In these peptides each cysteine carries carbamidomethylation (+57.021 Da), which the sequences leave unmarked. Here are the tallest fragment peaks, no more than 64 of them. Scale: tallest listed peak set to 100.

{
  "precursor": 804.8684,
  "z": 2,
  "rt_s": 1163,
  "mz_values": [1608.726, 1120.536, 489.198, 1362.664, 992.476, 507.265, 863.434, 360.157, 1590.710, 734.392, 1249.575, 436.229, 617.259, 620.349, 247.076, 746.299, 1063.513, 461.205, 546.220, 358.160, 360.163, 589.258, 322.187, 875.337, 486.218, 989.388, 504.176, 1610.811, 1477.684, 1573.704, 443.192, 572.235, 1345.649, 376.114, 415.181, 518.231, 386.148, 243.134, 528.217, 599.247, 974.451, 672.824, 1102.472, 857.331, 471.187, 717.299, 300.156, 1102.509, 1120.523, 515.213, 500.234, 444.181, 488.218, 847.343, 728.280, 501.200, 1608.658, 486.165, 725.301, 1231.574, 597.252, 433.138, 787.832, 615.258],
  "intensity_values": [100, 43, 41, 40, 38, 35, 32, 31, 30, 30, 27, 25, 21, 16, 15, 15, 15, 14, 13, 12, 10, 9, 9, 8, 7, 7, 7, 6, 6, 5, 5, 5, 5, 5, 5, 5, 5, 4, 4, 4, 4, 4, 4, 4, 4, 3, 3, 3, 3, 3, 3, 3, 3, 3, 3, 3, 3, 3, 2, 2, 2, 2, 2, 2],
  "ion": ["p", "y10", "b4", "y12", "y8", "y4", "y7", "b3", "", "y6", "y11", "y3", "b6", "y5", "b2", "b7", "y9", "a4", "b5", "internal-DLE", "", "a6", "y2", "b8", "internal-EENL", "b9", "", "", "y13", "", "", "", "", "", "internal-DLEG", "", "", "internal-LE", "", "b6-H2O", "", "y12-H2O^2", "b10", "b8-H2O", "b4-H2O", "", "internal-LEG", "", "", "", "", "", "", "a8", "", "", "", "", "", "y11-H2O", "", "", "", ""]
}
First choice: MDLEGAEENLANFR - 99%
PTMs: none
Chemical formula: C67H105N19O25S
Mass error: -1.7 ppm
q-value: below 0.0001

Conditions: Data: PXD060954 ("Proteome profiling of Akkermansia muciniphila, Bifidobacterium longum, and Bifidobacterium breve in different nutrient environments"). Material from Akkermansia muciniphila ATCC BAA-835 was analysed. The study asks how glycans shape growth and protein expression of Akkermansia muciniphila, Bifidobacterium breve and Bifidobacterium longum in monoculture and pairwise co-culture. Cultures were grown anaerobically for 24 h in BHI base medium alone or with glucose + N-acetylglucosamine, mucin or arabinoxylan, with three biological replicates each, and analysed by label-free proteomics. Sample details: strain: ATCC BAA-835; treatment: monoculture; medium: BHI base medium; material: cell pellet; time: 24 h. The enzyme used for digestion was trypsin. MS used: timsTOF Pro.